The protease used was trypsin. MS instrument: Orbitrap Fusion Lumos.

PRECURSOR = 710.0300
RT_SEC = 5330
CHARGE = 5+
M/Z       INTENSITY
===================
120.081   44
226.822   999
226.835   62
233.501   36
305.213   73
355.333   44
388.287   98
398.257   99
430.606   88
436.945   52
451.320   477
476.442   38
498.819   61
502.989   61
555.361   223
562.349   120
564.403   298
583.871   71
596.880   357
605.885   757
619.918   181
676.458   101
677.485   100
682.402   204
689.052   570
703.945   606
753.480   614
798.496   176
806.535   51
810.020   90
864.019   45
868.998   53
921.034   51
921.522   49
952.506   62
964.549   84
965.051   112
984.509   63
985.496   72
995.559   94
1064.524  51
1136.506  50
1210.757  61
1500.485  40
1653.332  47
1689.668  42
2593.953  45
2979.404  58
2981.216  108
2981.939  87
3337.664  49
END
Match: (tmtpro)-AK(tmtpro)STLTPVVISNMDEIK(tmtpro)ELIK(tmtpro) - confident, 99%
Modifications: a TMTpro tag on the N-terminus, a TMTpro tag on K2, a TMTpro tag on K17 and a TMTpro tag on K21 | Molecular formula: C135[13C]28H281N29[15N]8O45S | Precursor mass error: -3.5 ppm | Explained intensity: 57% | Backbone bonds with an ion: 15 of 20 | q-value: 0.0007 | Observed mass: 3545.114 Da | Order not fixed by the main ion series: A1-T4, P7-V8, D14-E15
Annotated peaks:
intact tag	305.21
y1	451.32
b4(2+)	498.82
b5(2+)	555.36
internal K(tmtpro)E	562.35
y2	564.40
b6-18(2+)	596.88
b6(2+)	605.89
y5(2+)	619.92
y6(2+)	676.46
y3	677.49
b8(2+)	703.95
b9(2+)	753.48
y8(2+)	798.50
y4	806.54
b10(2+)	810.02
y9(2+)	864.02
y10(2+)	921.03
y11(2+)	964.55
y11(2+) isotope	965.05
b6	1210.76